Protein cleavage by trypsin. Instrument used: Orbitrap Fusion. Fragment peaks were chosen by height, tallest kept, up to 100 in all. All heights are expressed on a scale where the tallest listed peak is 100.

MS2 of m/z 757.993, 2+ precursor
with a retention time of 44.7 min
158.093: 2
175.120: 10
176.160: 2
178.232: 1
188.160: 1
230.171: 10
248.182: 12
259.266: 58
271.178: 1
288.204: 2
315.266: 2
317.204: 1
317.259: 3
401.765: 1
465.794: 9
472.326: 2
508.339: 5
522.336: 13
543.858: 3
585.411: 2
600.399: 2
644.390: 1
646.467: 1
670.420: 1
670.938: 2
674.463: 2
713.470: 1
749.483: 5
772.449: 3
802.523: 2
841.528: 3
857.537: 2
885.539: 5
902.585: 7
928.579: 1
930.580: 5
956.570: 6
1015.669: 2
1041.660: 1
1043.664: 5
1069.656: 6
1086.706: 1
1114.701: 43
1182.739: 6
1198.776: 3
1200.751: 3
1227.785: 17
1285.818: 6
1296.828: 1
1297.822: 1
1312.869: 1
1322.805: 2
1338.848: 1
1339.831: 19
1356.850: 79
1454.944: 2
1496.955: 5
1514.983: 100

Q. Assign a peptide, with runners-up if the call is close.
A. [+229.1629]-SK[+229.1629]QQLAILR - high

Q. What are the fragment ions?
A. 175.120 [y1] | 288.204 [y2] | 472.326 [y4] | 585.411 [y5] | 713.470 [y6] | 841.528 [y7] | 317.204 [b1] | 674.463 [b2] | 802.523 [b3] | 930.580 [b4] | 465.794 [b4^2] | 1043.664 [b5] | 522.336 [b5^2] | 1114.701 [b6] | 1227.785 [b7] | 670.938 [b8^2] | 158.093 [y1-17] | 271.178 [y2-17] | 646.467 [a2] | 902.585 [a4] | 1015.669 [a5] | 1086.706 [a6] | 749.483 [p-17^2] | 1514.983 [p] | 230.171 [intact tag]

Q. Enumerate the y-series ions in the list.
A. y1, y2, y4, y5, y6 and y7.

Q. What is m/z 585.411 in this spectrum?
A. m/z 585.411 represents y5, namely the last 5 residues (LAILR), charge 1+.

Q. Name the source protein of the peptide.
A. Non-homologous end joining protein Ku (ku, O34859), residues 162 to 170.